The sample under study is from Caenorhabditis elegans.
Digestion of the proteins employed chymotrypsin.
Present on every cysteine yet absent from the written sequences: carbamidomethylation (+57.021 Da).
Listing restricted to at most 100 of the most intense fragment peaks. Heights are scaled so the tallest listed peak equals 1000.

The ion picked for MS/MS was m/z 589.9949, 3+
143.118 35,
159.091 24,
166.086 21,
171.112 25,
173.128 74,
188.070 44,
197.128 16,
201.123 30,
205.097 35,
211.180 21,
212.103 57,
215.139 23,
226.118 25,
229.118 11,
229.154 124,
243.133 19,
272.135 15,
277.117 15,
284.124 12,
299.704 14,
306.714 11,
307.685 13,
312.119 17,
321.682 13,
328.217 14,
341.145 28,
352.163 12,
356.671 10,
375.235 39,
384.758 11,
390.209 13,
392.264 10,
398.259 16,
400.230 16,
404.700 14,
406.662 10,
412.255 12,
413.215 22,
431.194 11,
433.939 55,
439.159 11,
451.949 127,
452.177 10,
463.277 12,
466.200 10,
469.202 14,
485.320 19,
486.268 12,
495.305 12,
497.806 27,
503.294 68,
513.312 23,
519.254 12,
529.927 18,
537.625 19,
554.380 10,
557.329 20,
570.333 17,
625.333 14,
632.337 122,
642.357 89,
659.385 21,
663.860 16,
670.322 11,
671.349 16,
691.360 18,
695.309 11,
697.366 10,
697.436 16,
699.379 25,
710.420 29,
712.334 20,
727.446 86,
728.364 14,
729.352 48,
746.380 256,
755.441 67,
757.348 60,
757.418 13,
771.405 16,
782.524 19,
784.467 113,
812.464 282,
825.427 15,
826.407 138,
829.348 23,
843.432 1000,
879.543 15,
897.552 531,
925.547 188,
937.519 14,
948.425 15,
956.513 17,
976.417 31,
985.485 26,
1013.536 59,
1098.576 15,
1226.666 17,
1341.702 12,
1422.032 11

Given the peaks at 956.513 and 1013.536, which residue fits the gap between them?
Gap: 57.023 | Match: glycine (G) | Residue mass: 57.021

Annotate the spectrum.
ion	m/z
y3	375.235
y4	503.294
y5	632.337
y6	746.380
y7	843.432
y8	956.513
y9	1013.536
b2	272.135
b3	400.230
b4	513.312
b5	642.357
b5 2+	321.682
b6	755.441
b7	812.464
b8	925.547
b8 2+	463.277
y4-NH3	486.268
y6-H2O	728.364
y6-NH3	729.352
y7-H2O	825.427
y7-NH3	826.407
y7-H2O 2+	413.215
b4-H2O	495.305
b5-NH3	625.333
a4	485.320
a6	727.446
a7	784.467
a8	897.552
internal-IG-CO	143.118
internal-IG	171.112
internal-PN	212.103
internal-IE-CO	215.139
internal-IE	243.133
internal-PNE	341.145
internal-PNEQ	469.202
internal-PNEQSR	712.334

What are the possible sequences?
DRKIEIGLPNEQSRL (confidence 99%)